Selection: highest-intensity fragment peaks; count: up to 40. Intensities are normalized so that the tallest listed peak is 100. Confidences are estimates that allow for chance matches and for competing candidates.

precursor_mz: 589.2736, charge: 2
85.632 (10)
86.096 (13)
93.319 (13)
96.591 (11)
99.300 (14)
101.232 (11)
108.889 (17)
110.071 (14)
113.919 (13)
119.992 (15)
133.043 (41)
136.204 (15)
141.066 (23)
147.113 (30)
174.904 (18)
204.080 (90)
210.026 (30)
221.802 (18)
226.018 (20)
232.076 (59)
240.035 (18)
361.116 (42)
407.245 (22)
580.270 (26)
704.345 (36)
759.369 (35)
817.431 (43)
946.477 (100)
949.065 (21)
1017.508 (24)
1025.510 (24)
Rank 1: C(+57.02)AELEEE(+57.02)LK
Probability correct: 25%
Other possibilities: C(+57.02)AELE(+57.02)EELK (prob. 25%); C(+57.02)AELEE(+57.02)ELK (prob. 25%); none of these (prob. 25%)
Measured neutral mass: 1176.533 Da
Identified fragments (best match):
85.632 (10) = unknown
86.096 (13) = imm L/I
93.319 (13) = unknown
96.591 (11) = unknown
99.300 (14) = unknown
101.232 (11) = unknown
108.889 (17) = unknown
110.071 (14) = unknown
113.919 (13) = unknown
119.992 (15) = unknown
133.043 (41) = a1
136.204 (15) = unknown
141.066 (23) = unknown
147.113 (30) = y1
174.904 (18) = unknown
204.080 (90) = a2
210.026 (30) = unknown
221.802 (18) = unknown
226.018 (20) = unknown
232.076 (59) = b2
240.035 (18) = unknown
361.116 (42) = b3
407.245 (22) = unknown
580.270 (26) = precursor-18^2+
704.345 (36) = y5
759.369 (35) = unknown
817.431 (43) = y6
946.477 (100) = y7
949.065 (21) = unknown
1017.508 (24) = y8
1025.510 (24) = unknown

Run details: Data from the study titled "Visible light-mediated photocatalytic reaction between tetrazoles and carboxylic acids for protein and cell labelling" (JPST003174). Peptides were produced with trypsin as the protease. Ions fragmented via HCD.